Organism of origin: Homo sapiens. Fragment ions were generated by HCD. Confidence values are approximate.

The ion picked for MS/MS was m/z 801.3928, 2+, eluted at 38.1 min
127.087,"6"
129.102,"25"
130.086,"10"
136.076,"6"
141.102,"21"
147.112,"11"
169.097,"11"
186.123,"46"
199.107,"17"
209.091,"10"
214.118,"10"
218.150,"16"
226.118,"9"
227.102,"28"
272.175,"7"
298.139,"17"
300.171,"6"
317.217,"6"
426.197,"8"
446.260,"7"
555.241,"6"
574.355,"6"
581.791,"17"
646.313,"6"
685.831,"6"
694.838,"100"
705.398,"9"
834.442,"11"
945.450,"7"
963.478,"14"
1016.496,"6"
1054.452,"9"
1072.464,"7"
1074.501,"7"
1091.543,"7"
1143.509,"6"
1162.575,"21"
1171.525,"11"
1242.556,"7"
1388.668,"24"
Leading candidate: NVPEAQEEMKEVAK, probability 99%
Molecular formula: C67H112N18O25S; Precursor error: -3.5 ppm; Organism: Homo sapiens; Observed mass: 1600.771 Da
Labelled peaks:
m/z 694.838: y12^2
m/z 186.123: a2
m/z 227.102: internal PE
m/z 129.102: y1-H2O
m/z 1388.668: y12
m/z 1162.575: y10
m/z 581.791: y10^2
m/z 199.107: internal PE-CO
m/z 298.139: internal PEA
m/z 218.150: y2
m/z 963.478: y8
m/z 147.112: y1
m/z 834.442: y7
m/z 130.086: y1-NH3
m/z 209.091: internal PE-H2O
m/z 214.118: b2
m/z 705.398: y6
m/z 426.197: internal PEAQ
m/z 1091.543: y9
m/z 446.260: y4
m/z 574.355: y5
m/z 555.241: internal PEAQE
m/z 685.831: y12-H2O^2
m/z 646.313: y11^2
m/z 317.217: y3